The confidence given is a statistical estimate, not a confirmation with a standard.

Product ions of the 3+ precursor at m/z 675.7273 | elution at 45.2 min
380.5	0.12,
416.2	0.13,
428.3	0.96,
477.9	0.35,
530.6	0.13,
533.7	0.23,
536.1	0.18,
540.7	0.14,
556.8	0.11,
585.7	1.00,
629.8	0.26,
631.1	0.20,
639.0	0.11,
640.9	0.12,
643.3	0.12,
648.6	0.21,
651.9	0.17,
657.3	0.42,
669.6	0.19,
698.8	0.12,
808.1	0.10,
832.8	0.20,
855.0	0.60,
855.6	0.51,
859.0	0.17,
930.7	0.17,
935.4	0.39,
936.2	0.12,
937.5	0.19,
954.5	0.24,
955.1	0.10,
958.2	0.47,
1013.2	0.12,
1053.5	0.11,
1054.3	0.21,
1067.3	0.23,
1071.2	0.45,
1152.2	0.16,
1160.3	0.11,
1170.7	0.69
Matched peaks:
y8 855.6
y8++ 428.3
y9 +V 954.5
y9++ 477.9
y10 +I 1067.3
b6 657.3
b8 +SD 859.0
b9 +V 958.2
b10 +I 1071.2
b10++ 536.1
b11++ +V 585.7
b16++ 832.8
prec-H2O+++ 669.6
First choice: TLNNLTSDVIVPGQVLTLK (prob. 90%)
Mods: none | Intensity explained: 51% | Source protein: Peptidoglycan hydrolase (C8U37_109147, A0A2T5IKN3) | Location: 814-832 | Observed mass: 2024.160 Da | Residues the ladder does not order: T1-T6, S7-D8, P12-L16, T17-K19

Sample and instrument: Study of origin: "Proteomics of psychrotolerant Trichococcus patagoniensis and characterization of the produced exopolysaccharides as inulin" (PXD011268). Sampled organism(s): Trichococcus patagoniensis. Experimental condition: strain: DSM 18806T; material: cells; treatment: growth at 0 °C; extract: French press lysate, in-gel tryptic digest; fraction: gel slice a. Proteolysis was carried out with trypsin. Note that the data were acquired on LTQ Orbitrap with CID fragmentation. Fragments were measured at unit resolution, so match them within 0.5 m/z.